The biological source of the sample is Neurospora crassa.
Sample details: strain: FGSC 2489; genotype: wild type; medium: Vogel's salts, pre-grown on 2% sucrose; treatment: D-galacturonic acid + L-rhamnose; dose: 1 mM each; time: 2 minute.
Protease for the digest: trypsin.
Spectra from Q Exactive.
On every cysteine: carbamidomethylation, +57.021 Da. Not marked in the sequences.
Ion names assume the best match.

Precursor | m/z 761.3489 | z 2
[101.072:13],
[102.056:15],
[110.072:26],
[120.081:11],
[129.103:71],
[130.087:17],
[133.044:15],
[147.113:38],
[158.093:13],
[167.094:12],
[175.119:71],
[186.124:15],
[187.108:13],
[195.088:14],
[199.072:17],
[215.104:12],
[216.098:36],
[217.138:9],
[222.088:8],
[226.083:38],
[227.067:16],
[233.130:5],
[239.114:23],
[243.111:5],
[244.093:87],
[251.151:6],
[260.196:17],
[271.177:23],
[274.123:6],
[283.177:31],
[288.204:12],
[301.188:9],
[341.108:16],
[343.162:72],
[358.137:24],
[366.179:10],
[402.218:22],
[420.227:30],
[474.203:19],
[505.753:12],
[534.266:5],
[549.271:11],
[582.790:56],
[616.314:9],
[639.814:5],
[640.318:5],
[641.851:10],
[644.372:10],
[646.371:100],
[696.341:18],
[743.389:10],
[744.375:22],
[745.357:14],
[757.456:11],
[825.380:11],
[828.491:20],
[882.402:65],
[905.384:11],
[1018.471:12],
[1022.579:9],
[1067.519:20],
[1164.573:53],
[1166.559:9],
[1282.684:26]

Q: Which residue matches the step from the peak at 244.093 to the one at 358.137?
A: gap=114.044; residue=asparagine (N); residue mass=114.043

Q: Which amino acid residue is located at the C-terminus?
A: Lysine, i.e. K.

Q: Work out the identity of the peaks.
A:
b2 244.093
y1-H2O 129.103
y7 882.402
y10++ 582.790
y10 1164.573
y1 147.113
b2-H2O 226.083
a2 216.098
int(PGK) 283.177
y3 420.227
b3 358.137
y3-H2O 402.218
y9 1067.519
y5 696.341
y1-NH3 130.087
y2 260.196
b2-NH3 227.067
b3-NH3 341.108
immonium C(cam) 133.044
int(GK) 186.124
immonium E 102.056
y8++ 505.753
y4 549.271
y6 825.380
immonium F 120.081
int(PGKGEF) 616.314
int(CL) 274.123
y9++ 534.266
y11++ 13C 640.318
y11++ 639.814

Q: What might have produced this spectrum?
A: NENPGKGEFECLK
Assignment confidence: very likely, 90%

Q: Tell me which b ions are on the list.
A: b2 and b3.

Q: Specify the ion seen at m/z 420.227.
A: The identity of the m/z 420.227 peak is y3: the last 3 residues (CLK), charge 1+.